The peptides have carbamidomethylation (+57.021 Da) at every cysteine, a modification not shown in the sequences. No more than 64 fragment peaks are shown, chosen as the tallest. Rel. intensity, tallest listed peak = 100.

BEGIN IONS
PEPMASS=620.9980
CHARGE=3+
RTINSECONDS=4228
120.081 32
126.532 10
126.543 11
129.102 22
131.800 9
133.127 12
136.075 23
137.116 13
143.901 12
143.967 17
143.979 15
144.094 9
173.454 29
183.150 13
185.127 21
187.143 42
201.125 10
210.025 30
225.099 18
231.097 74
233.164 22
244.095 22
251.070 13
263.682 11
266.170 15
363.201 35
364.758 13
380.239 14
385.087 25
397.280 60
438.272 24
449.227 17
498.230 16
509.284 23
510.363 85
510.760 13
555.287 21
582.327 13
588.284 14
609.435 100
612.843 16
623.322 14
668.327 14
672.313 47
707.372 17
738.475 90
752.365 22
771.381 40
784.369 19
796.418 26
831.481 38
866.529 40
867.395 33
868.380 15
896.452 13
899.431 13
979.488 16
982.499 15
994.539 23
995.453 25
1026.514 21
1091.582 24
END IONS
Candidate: K[+8.0142]SGVENEDQQEVILVR[+10.0083]
ID confidence: 0.99
Elemental formula: C65[13C]12H131N17[15N]6O29; Calculated mass: 1859.9708 Da; Intensity explained: 35%; Backbone bonds with an ion: 11 of 15; Taxon: Homo sapiens; Stretches of unproven order: K1-V4, L14-V15
Marked peaks:
185.127,y1+
380.239,b4+
397.280,y3+
498.230,b9++
509.284,b5+
510.363,y4+
609.435,y5+
623.322,b6+
738.475,y6+
752.365,b7+
866.529,y7+
867.395,b8+
995.453,b9+

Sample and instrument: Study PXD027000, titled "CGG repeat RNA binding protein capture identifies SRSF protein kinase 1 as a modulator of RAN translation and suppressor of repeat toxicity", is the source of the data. The biological material was derived from Homo sapiens. Experimental condition: strain: HEK293T; material: cells; extract: FLAG pull-down of PP7-tagged RNA. Digestion: trypsin. Instrument: Orbitrap Fusion (fragmentation by HCD).